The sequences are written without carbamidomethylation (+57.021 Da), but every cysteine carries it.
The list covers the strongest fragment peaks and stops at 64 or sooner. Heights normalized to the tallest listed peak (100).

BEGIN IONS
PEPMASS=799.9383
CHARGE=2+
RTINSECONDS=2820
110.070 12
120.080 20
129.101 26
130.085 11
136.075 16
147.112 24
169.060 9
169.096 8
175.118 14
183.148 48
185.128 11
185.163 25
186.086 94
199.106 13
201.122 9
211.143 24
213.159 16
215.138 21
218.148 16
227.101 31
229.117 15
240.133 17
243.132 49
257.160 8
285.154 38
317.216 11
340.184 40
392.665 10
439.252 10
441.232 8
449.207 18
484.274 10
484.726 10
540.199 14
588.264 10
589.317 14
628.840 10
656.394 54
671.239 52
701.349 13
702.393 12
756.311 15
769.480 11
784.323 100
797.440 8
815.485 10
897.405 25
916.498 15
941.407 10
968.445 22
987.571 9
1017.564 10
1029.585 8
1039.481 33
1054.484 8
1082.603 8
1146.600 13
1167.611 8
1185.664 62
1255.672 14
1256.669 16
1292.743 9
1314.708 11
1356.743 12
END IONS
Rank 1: ANVEPTTALIAELEK (almost certain, 99%)
Molecular formula: C70H119N17O25
Precursor mass error: +3.6 ppm
Bond coverage: 8 of 14
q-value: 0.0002
Order not fixed by the main ion series: A1-N2, P5-T6, T7-A8, A11-E14
Peak annotations: y1 147.11, y5 589.32, y6 702.39, y7 815.49, y9 987.57, y11 1185.66, y12 1314.71, b2 186.09, b3 285.15, y1-H2O 129.10, y1-NH3 130.09, b2-NH3 169.06, a3 257.16, internal PTTAL 484.27
Likely interfering peptide: HGETDMIIAAPIETM(ox)IPEIVAK, 3+, precursor 799.08. Ions: y2 218.15, y3 317.22, b5 540.20, y6 656.39, b6 671.24, y7 769.48, b7 784.32, b8 897.41, b9 968.45, y9 1017.56, b10 1039.48, y10 1146.60, y12 1356.74

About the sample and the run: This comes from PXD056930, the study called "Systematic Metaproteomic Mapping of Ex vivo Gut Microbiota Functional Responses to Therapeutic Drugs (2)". Conditions of this sample: organism: human gut metagenome; material: feces (ex vivo cultured gut microbiota). The digesting enzyme was trypsin. Instrument: Orbitrap Exploris 480; fragmentation: HCD.